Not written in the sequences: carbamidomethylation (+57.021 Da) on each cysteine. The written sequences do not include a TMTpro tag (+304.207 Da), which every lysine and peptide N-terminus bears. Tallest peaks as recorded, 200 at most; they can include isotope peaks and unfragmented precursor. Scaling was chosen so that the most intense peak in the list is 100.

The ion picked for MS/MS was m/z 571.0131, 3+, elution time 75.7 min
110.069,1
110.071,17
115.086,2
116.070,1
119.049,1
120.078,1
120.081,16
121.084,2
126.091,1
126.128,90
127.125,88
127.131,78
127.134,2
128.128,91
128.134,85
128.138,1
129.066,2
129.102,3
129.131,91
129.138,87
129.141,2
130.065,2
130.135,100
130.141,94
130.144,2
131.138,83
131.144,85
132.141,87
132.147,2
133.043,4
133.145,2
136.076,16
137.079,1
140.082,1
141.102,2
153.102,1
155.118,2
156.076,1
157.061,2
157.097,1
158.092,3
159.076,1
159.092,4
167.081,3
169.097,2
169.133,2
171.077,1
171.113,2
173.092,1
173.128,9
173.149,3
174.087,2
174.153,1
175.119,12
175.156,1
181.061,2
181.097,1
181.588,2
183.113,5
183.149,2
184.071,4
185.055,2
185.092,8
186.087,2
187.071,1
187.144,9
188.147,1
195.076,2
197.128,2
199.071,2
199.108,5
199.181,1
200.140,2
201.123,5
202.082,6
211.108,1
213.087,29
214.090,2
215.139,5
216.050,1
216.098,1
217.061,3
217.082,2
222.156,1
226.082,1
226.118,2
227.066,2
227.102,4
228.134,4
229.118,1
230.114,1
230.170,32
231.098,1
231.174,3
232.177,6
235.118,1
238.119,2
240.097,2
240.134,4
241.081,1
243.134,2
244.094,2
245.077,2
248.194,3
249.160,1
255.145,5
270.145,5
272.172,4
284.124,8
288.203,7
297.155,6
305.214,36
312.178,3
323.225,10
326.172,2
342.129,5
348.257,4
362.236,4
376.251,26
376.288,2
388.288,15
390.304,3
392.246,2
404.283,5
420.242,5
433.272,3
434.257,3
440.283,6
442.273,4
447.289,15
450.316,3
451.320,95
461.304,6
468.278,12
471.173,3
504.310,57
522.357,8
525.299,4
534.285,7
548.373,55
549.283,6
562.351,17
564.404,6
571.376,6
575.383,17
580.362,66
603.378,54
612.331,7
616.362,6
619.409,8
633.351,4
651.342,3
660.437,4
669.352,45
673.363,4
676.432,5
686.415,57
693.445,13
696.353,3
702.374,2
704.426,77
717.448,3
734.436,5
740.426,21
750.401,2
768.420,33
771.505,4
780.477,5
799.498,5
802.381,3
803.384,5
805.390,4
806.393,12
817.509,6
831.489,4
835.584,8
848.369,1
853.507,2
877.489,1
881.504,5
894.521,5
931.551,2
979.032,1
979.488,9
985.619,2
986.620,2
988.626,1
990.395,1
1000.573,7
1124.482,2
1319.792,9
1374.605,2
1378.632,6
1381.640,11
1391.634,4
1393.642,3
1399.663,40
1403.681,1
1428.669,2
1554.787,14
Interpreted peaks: y1 +K at 451.320, y2 +E at 580.362, y3 +I at 693.445, y4 +S at 780.477, y5 +N at 894.521, b1 +A at 376.251, b2 +A at 447.289, b3 +G at 504.310, b4 +V at 603.378, b5 +T at 704.426, b6 +I at 817.509, b7 +N at 931.551, y2-H2O at 562.351, y5-NH3 at 877.489, b5-H2O at 686.415, b6-H2O at 799.498, b8-H2O at 1000.573, a1 at 348.257, a4 at 575.383, a5 at 676.432, internal-AG at 129.066, internal-GV-CO at 129.102, internal-GV at 157.097, internal-VT-CO at 173.128, internal-NS-CO at 174.087, internal-VT-H2O at 183.113, internal-NS-H2O at 184.071, internal-TI-CO at 187.144, internal-TI-H2O at 197.128, internal-IN-CO at 200.140, internal-VT at 201.123, internal-NS at 202.082, internal-TI at 215.139, internal-IN at 228.134, internal-IE at 243.134, cleaved tag at 305.214, tag reporter at 126.128, tag reporter at 127.125, tag reporter at 127.131, tag reporter at 127.134, tag reporter at 128.128, tag reporter at 128.134, tag reporter at 128.138, tag reporter at 129.131, tag reporter at 129.138, tag reporter at 129.141, tag reporter at 130.135, tag reporter at 130.141, tag reporter at 130.144, tag reporter at 131.138, tag reporter at 131.144, tag reporter at 132.141, tag reporter at 132.147, tag reporter at 133.145, internal-TI-CO isotope at 188.147
Sequence: AAGVTINSIEK
Estimated probability: 0.99
Molecular formula: C63[13C]14H133N15[15N]4O23
Precursor error: +0.1 ppm
Share of listed intensity explained: 68%
Bonds covered: 10 of 10
Protein match: Pyrroline-5-carboxylate reductase 1, mitochondrial (Pycr1, Q922W5)
Precursor neutral mass: 1710.017 Da
Specificity: one end was not made by the enzyme
Residues the ladder does not order: none

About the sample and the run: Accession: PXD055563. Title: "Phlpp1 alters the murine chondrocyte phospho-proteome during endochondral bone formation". The sample comes from Mus musculus. Sample conditions: material: chondrocytes; extract: total protein (unenriched); fraction: 08. Protein cleavage by trypsin. Spectrometer: Orbitrap Fusion Lumos.